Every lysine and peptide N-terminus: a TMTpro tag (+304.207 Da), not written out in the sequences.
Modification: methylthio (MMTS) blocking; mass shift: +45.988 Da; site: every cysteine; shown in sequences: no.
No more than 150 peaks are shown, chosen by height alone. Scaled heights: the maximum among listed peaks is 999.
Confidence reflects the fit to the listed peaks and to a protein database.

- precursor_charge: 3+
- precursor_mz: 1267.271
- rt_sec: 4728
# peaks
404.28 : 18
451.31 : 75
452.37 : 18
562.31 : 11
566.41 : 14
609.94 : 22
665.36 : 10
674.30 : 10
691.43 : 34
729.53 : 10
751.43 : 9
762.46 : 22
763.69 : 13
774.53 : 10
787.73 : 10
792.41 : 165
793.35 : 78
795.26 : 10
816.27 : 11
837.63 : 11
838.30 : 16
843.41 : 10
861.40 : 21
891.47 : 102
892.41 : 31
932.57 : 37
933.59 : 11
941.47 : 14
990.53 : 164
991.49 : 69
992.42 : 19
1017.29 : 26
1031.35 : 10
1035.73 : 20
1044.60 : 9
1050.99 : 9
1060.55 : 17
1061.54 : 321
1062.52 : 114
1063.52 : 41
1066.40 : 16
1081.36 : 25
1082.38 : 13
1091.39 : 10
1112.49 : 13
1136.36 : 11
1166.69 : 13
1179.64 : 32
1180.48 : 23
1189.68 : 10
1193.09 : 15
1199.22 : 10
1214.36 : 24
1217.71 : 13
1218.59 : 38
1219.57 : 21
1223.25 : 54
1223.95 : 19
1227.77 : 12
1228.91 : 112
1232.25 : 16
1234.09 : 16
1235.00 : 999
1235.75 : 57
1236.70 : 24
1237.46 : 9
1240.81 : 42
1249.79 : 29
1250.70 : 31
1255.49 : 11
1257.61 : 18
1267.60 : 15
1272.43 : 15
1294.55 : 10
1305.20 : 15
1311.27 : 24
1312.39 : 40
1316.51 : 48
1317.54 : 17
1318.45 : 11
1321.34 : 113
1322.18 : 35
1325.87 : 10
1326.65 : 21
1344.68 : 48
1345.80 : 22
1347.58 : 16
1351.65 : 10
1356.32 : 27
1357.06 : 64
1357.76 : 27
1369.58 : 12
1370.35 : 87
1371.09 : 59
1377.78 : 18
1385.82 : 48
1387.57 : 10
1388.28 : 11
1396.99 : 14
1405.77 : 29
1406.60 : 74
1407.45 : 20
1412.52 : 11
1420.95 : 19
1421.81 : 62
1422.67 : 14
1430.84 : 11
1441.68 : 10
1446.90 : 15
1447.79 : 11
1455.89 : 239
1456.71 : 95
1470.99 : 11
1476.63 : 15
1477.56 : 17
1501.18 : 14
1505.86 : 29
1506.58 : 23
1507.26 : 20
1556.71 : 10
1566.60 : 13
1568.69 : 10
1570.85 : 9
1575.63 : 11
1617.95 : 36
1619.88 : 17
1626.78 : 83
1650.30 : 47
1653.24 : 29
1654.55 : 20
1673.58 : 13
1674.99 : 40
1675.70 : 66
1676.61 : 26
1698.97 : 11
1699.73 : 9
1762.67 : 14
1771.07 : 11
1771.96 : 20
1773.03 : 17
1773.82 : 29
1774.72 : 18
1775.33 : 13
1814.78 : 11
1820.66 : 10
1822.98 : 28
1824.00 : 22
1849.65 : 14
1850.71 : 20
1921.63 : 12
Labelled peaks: 451.31 -> y1; 452.37 -> y1 isotope; 609.94 -> y8-H3PO4++; 691.43 -> b4; 762.46 -> b5; 792.41 -> y4; 793.35 -> y4 isotope; 861.40 -> y5-H3PO4; 891.47 -> b6; 892.41 -> b6 isotope; 932.57 -> y6-H3PO4; 933.59 -> y6-H3PO4 isotope; 990.53 -> b7; 991.49 -> b7 isotope; 1061.54 -> b8; 1062.52 -> b8 isotope; 1081.36 -> y7-H3PO4; 1082.38 -> y7-H3PO4 isotope; 1218.59 -> y8-H3PO4; 1223.25 -> y19-H3PO4++; 1228.91 -> y18++; 1235.00 -> parent-H3PO4+++; 1311.27 -> b22++; 1316.51 -> y8; 1317.54 -> y8 isotope; 1321.34 -> y21-H3PO4++ or y20++; 1326.65 -> b11-H2O; 1344.68 -> b11; 1345.80 -> b11 isotope; 1370.35 -> y21++; 1385.82 -> b23++; 1405.77 -> y22++; 1455.89 -> b25-H3PO4++; 1617.95 -> b27++
Peptide candidates:
- VSAEAEVAPVSPEVTQEVVEEHCAS(ph)PEDK (prob. 0.99)
Modifications: phosphorylation on S25 | Molecular formula: C146[13C]14H258N35[15N]4O60PS2 | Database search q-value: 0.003 | From protein: Microtubule-associated protein 1B (MAP1B, P46821) | Residues: 1288-1316

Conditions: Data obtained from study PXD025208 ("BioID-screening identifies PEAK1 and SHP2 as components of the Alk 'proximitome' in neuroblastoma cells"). The sample was sourced from Homo sapiens. Conditions of this sample: strain: neuroblastoma cell line expressing inducible ALK-BirA*; material: cells; extract: streptavidin pull-down of biotinylated proteins. Digested with trypsin. Instrument = Orbitrap Fusion Lumos; fragmentation = CID. The fragment scans are low resolution (about ±0.5 m/z).